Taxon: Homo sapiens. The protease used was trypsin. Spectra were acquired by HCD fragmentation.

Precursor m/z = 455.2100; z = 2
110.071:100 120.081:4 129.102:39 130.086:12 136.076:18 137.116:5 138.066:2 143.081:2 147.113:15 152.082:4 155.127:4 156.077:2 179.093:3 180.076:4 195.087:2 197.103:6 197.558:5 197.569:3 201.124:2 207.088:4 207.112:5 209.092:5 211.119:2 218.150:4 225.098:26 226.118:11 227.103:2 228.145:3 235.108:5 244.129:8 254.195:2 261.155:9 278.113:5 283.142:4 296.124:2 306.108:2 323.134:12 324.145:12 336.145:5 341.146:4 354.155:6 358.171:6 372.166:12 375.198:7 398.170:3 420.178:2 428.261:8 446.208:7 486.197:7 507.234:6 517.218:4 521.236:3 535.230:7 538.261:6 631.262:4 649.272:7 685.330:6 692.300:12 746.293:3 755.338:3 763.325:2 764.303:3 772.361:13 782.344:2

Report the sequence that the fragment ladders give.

With a charge of 2+, the precursor at m/z 455.2100 amounts to 908.405 Da as a neutral molecule.

Reading the y ions from the C-terminus, with water plus a proton (19.018) as the start:
y1 147.113: +128.095 = K
y2 261.155: +114.042 = N
y3 375.198: +114.043 = N
y4 538.261: +163.063 = Y
y5 685.330: +147.069 = F
y6 772.361: +87.031 = S
Beyond the last y ion, up to the whole peptide (MH+): 137.05 = H

b ladder from the N-terminus, baseline proton = 1.007:
b2 225.098: +224.091 = a mass that would fit H + S
b3 372.166: +147.068 = F
b4 535.230: +163.064 = Y
b5 649.272: +114.042 = N
From: last b ion; to: whole peptide (MH+ - H2O); difference: 242.13 = a mass that would fit E + L/I, or K + N

Peptide: HSFYNNK | calculated mass: 908.414 Da.

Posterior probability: 90%
Peak identities:
  147.113 y1
  261.155 y2
  375.198 y3
  538.261 y4
  685.330 y5
  772.361 y6
  225.098 b2
  372.166 b3
  535.230 b4
  649.272 b5
  129.102 y1-H2O
  130.086 y1-NH3
  244.129 y2-NH3
  358.171 y3-NH3
  521.236 y4-NH3
  755.338 y6-NH3
  207.088 b2-H2O
  354.155 b3-H2O
  517.218 b4-H2O
  631.262 b5-H2O
  746.293 b6-NH3
  197.103 a2
  507.234 a4
  446.208 parent-H2O^2
  207.112 int SF-CO
  235.108 int SF
  278.113 int YN
  398.170 int SFY
  110.071 immonium H
  120.081 immonium F
  136.076 immonium Y